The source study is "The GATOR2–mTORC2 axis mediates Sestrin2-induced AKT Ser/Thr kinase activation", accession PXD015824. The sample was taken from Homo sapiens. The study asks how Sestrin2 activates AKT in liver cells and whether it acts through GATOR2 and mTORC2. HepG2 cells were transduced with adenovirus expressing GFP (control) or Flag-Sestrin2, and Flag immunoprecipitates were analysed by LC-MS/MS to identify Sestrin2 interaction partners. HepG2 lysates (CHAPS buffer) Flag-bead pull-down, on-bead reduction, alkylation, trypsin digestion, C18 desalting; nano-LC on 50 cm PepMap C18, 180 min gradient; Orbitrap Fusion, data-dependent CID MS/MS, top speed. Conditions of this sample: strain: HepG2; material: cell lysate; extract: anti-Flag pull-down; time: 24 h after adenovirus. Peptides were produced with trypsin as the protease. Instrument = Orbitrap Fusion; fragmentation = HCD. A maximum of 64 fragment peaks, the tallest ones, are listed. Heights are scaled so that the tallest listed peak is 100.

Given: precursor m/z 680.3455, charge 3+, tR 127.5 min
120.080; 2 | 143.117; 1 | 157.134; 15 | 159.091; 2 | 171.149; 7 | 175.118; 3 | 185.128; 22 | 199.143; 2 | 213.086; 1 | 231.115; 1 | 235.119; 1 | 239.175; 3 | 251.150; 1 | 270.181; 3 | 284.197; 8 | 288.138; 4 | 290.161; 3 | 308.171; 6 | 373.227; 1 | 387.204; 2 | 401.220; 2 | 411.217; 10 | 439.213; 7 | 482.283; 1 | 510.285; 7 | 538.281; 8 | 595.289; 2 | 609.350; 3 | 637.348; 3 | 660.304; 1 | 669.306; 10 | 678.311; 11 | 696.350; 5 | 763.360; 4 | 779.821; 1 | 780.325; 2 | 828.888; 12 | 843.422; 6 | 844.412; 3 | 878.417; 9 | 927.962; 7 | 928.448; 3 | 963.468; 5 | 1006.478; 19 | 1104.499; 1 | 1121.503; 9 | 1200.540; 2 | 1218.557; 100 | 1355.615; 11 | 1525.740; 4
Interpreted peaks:
175.118,y1
595.289,y4
696.350,y5
843.422,y6
1006.478,y7
1121.503,y8
1218.557,y9
1355.615,y10
678.311,y10++
1525.740,y12
763.360,y12++
828.888,y13++
878.417,y14++
927.962,y15++
963.468,y16++
185.128,b2
284.197,b3
1104.499,y8-NH3
1200.540,y9-H2O
669.306,y10-H2O++
157.134,a2
171.149,int VV-CO
199.143,int VV
213.086,int PD
231.115,int VM
235.119,int HP
251.150,int LH
270.181,int AVV
288.138,int VMG
308.171,int GLH
387.204,int VVMG
401.220,int AVVM
439.213,int MGLH
120.080,imm(F)
159.091,imm(W)
Best match: LAVVMGLHPDYFTSFWR
Reliability: near certain, 99%
Formula: C98H139N23O23S
Theoretical neutral mass: 2038.0135 Da
Bonds covered: 13 of 16
Species: Homo sapiens
Specificity: one end was not made by the enzyme